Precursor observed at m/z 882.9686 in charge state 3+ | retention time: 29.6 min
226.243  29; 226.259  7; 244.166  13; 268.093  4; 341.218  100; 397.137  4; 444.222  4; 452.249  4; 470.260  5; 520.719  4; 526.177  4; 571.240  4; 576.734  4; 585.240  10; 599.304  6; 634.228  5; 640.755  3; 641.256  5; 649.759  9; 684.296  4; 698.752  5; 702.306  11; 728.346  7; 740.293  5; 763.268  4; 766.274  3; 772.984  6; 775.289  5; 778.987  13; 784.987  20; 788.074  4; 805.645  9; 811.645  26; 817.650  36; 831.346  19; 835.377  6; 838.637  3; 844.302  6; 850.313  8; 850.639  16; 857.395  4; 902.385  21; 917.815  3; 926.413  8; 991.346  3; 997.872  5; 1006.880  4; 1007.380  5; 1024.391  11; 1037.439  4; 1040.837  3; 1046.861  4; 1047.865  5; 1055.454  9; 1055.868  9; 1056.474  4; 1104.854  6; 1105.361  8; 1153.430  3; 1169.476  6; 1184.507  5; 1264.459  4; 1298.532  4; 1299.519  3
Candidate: EASREEEAS[Phospho]S[Phospho]EEES[Phospho]EEEEPPK, 0.98
Mods: phosphorylation on S9, phosphorylation on S10 and phosphorylation on S14
Calculated monoisotopic mass: 2645.8820 Da
Precursor mass error: +0.7 ppm
Explained intensity: 46%
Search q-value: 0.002
Neutral mass: 2645.884 Da
Assigned peaks:
226.243  29 ?; 226.259  7 ?; 244.166  13 y(2)+; 268.093  4 ?; 341.218  100 y(3)+; 397.137  4 ?; 444.222  4 b(4)+; 452.249  4 y(4)-H2O+; 470.260  5 y(4)+; 520.719  4 ?; 526.177  4 ?; 571.240  4 ?; 576.734  4 ?; 585.240  10 ?; 599.304  6 y(5)+; 634.228  5 b(11)-H3PO4++; 640.755  3 ?; 641.256  5 ?; 649.759  9 ?; 684.296  4 b(6)-H2O+; 698.752  5 b(12)-H3PO4++; 702.306  11 b(6)+; 728.346  7 y(6)+; 740.293  5 ?; 763.268  4 b(13)-H3PO4++; 766.274  3 ?; 772.984  6 ?; 775.289  5 ?; 778.987  13 ?; 784.987  20 ?; 788.074  4 ?; 805.645  9 ?; 811.645  26 ?; 817.650  36 ?; 831.346  19 b(7)+; 835.377  6 ?; 838.637  3 ?; 844.302  6 ?; 850.313  8 precursor-H3PO4+++; 850.639  16 ?; 857.395  4 y(7)+; 902.385  21 b(8)+; 917.815  3 ?; 926.413  8 y(8)-H3PO4+; 991.346  3 ?; 997.872  5 ?; 1006.880  4 ?; 1007.380  5 ?; 1024.391  11 y(8)+; 1037.439  4 ?; 1040.837  3 ?; 1046.861  4 ?; 1047.865  5 ?; 1055.454  9 y(9)-H3PO4+; 1055.868  9 ?; 1056.474  4 ?; 1104.854  6 b(18)-H3PO4++; 1105.361  8 b(18)-H3PO4++ M+1; 1153.430  3 y(9)+; 1169.476  6 ?; 1184.507  5 ?; 1264.459  4 y(10)-H2O+; 1298.532  4 ?; 1299.519  3 ?

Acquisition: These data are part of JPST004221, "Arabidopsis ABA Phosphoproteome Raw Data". Organism of origin: Arabidopsis thaliana. Recorded for this sample: strain: Col-0; genotype: wild type; material: root; treatment: abscisic acid (ABA); dose: 50 µM; time: 0 min; extract: phosphopeptide enrichment (HAMMOC). Enzyme: trypsin. Measured on Q Exactive (HCD).